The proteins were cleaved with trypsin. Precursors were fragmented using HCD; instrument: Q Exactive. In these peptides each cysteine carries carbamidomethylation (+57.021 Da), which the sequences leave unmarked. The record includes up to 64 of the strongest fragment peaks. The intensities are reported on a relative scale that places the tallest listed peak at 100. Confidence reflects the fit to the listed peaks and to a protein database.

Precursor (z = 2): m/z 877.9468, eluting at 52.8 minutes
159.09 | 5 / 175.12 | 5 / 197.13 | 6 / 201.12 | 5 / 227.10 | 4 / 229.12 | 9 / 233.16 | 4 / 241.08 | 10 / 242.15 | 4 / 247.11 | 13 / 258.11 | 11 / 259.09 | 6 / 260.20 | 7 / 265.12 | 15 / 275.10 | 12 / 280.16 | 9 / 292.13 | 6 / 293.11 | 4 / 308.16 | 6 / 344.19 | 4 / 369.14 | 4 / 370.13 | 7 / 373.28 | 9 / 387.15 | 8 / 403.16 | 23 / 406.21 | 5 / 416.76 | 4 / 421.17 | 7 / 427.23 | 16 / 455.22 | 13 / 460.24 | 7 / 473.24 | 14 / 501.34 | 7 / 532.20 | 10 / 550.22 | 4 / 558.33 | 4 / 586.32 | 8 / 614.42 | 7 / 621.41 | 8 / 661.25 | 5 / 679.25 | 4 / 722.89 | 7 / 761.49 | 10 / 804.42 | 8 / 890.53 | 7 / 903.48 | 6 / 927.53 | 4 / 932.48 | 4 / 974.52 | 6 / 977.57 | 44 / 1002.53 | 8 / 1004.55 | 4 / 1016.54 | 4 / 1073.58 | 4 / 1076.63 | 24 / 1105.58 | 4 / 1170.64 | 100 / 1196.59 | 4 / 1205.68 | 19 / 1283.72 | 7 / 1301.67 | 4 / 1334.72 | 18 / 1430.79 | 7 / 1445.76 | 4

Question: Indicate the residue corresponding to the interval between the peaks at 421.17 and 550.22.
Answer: The match is glutamate (E): gap 129.05, residue mass 129.04.

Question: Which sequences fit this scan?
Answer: EYQEEVSEFLQLIK (prob. 0.99)

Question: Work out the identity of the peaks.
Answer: internal-EV-CO at 201.12, internal-EV at 229.12, internal-EE-H2O at 241.08, internal-LQ at 242.15, internal-QE at 258.11, internal-EE at 259.09, y2+ at 260.20, a2+ at 265.12, b2-H2O+ at 275.10, internal-YQ at 292.13, b2+ at 293.11, internal-QEE-H2O at 369.14, y3+ at 373.28, internal-QEE at 387.15, b3-H2O+ at 403.16, b3+ at 421.17, y4+ at 501.34, b4-H2O+ at 532.20, b4+ at 550.22, y5+ at 614.42, b5-H2O+ at 661.25, b5+ at 679.25, y12-H2O++ at 722.89, y6+ at 761.49, y13-H2O++ at 804.42, y7+ at 890.53, y8+ at 977.57, y9+ at 1076.63, y10+ at 1205.68, y11+ at 1334.72, y12-NH3+ at 1445.76

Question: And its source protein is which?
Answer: Glucose-6-phosphate 1-dehydrogenase (NbG6PDH-Cyto, F2Z9R1), residues 92 to 105.

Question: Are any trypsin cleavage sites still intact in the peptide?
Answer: It has none.

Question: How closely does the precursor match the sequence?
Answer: Theoretical m/z = 877.9460, thus error = +0.9 ppm.